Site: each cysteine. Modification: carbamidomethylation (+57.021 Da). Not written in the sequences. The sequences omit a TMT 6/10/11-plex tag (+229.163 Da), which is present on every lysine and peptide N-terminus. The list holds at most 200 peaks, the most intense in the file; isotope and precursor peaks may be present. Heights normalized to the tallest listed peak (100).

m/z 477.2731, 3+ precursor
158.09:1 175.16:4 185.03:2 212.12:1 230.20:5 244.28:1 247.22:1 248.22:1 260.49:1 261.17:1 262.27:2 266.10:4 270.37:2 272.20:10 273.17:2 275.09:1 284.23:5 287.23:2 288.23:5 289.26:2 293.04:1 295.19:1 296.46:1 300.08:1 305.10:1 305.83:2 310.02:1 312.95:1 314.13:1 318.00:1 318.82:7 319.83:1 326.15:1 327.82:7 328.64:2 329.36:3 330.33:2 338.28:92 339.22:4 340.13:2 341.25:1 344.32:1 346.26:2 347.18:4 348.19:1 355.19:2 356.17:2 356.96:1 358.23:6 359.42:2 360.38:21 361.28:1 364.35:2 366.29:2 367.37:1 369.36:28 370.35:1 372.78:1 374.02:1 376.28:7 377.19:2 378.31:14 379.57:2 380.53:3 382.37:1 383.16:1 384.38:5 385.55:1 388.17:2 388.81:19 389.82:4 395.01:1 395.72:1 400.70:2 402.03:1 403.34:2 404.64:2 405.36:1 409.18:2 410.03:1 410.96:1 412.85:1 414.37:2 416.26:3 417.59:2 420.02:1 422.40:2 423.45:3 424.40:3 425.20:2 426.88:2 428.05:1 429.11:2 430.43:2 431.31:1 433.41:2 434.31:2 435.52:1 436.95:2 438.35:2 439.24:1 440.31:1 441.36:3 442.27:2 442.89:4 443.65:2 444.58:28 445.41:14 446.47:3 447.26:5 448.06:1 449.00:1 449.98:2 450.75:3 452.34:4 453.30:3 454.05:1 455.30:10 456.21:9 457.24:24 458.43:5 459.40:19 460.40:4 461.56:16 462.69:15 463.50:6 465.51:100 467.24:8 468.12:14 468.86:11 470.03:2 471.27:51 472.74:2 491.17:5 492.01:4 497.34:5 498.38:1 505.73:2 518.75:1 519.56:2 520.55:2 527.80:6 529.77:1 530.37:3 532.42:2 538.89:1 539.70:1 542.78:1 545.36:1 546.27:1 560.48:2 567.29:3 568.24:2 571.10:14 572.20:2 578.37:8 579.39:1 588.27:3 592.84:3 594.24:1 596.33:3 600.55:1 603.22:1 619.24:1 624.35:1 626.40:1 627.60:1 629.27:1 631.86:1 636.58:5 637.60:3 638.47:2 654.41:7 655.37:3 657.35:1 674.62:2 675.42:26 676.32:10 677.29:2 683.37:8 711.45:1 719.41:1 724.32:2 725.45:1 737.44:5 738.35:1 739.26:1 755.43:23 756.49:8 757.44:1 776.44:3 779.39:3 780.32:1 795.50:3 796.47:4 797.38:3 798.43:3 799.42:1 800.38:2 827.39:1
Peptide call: VHTSTPSDK
ID confidence: almost certain
Close rivals: none
Molecular formula: C56[13C]8H106N14[15N]2O20
Theoretical neutral mass: 1428.7978 Da
Explained intensity: 31%
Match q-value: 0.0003
Protein match: Histone-lysine N-methyltransferase 2A (KMT2A, Q03164)
Organism: Homo sapiens
Precursor neutral mass: 1428.797 Da
Stretches of unproven order: V1-T3, S7-D8
Fragment matches:
338.28,y4++
369.36,b5-H2O++
376.28,y1
377.19,y1 M+1
378.31,b5++
388.81,y5++
471.27,prec-H2O+++
567.29,b3
578.37,y3
579.39,y3 M+1
654.41,b4
655.37,b4 M+1
675.42,y4
676.32,y4 M+1
755.43,b5
756.49,b5 M+1
776.44,y5

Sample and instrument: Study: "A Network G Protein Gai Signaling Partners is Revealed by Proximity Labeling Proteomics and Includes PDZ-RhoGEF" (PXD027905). The biological source of the sample is Homo sapiens. Digestion was done with trypsin. Precursors were fragmented using CID; instrument: Orbitrap Fusion. Fragment m/z values are accurate only to about 0.5.